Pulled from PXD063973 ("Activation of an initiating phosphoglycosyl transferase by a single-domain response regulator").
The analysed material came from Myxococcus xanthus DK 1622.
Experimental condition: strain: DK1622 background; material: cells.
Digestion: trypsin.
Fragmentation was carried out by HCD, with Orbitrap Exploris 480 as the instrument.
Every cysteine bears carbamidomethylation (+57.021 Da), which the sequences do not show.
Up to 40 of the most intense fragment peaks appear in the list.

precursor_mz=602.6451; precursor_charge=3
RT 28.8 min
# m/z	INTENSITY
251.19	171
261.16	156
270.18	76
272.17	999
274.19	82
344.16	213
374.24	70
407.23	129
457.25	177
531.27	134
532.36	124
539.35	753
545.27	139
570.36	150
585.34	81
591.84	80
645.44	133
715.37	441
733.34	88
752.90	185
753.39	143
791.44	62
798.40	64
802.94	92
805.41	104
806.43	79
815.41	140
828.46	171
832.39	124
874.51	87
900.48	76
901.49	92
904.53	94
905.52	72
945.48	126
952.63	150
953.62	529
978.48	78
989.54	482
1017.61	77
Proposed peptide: VIMVGSNNYLGLSADPR
Match confidence: probable, 90%
Share of listed intensity explained: 27%
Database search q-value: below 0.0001
Species: Myxococcus xanthus
Observed mass: 1804.913 Da
Marked peaks:
- 272.17: y2 +PR
- 545.27: y5 +SAD
- 715.37: y7 +GL
- 828.46: y8 +L
- 815.41: b8
- 978.48: b9 +Y